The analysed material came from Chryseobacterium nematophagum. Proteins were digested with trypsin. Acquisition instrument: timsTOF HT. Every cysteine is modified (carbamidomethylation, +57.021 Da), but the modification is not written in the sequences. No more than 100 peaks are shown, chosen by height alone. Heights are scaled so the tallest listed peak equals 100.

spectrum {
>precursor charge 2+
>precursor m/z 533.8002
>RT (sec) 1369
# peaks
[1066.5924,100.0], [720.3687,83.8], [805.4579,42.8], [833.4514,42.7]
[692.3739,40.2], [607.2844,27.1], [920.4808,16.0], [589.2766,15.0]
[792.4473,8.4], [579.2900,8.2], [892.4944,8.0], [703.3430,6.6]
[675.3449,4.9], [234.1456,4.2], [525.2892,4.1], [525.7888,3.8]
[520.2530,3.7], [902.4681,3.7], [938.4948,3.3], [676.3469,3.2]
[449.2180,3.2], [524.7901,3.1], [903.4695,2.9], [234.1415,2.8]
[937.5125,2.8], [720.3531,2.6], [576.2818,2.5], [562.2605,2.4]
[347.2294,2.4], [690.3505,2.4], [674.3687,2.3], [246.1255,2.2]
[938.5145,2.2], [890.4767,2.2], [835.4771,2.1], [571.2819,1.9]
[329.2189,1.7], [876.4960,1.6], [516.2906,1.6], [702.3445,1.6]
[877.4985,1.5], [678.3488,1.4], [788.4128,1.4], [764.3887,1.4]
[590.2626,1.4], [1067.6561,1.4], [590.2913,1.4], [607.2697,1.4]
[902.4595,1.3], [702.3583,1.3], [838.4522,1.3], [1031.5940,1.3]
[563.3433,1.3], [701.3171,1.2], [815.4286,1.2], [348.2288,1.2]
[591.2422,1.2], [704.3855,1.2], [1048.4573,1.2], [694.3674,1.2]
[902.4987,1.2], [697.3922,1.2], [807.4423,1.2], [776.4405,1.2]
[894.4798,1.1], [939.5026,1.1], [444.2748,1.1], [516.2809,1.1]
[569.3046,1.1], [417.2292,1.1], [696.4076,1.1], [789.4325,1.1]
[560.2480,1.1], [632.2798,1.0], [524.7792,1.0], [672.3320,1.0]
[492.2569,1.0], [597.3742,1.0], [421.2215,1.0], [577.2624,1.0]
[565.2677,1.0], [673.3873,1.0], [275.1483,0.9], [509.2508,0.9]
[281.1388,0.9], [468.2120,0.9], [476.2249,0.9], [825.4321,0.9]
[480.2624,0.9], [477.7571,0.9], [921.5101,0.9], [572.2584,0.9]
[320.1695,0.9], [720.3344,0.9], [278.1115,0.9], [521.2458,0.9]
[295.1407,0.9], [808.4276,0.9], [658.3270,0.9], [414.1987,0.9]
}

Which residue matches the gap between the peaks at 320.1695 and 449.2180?
The separation is 129.0485, consistent with glutamate (E) at residue mass 129.0426.

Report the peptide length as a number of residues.
It contains 9 residues.

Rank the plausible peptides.
RYEASLISK
P(correct): 99%

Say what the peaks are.
234.1456 -> y2 | 295.1407 -> b5-H2O++ | 320.1695 -> b2 | 329.2189 -> y3-H2O | 347.2294 -> y3 | 417.2292 -> b7++ | 421.2215 -> a3 | 449.2180 -> b3 | 492.2569 -> a4 | 520.2530 -> b4 | 524.7901 -> prec-H2O++ | 525.2892 -> prec-NH3++ | 525.7888 -> prec-NH3++ isotope | 579.2900 -> a5 | 589.2766 -> b5-H2O | 590.2626 -> b5-NH3 | 607.2844 -> b5 | 692.3739 -> a6 | 702.3583 -> b6-H2O | 703.3430 -> b6-NH3 | 720.3687 -> b6 | 805.4579 -> a7 | 833.4514 -> b7 | 892.4944 -> a8 | 902.4681 -> b8-H2O | 903.4695 -> b8-H2O isotope | 920.4808 -> b8 | 1066.5924 -> prec